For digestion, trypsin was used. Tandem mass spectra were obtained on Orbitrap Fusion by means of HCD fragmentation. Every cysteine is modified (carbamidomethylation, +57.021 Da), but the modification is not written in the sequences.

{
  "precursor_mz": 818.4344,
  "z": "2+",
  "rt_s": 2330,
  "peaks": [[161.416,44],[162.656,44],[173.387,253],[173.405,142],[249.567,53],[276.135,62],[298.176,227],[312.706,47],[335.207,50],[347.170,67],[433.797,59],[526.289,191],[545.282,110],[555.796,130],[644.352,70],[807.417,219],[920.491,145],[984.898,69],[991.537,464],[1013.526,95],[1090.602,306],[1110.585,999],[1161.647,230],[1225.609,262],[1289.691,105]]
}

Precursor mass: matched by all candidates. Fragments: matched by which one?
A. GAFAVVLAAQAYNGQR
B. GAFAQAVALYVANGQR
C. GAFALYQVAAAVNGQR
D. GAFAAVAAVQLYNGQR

B - GAFAQAVALYVANGQR.

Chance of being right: 99%
Annotated peaks:
b(3)	276.14
b(4)	347.17
y(5)	545.28
y(6)	644.35
y(7)	807.42
y(8)	920.49
y(9)	991.54
y(10)	1090.60
y(11)	1161.65
y(12)	1289.69
Looks chimeric with: SPLIDPPEELIADAR/2 at m/z 818.43, with b(3) 298.18, b(5) 526.29, y(9) 1013.53, y(10) 1110.59, y(11) 1225.61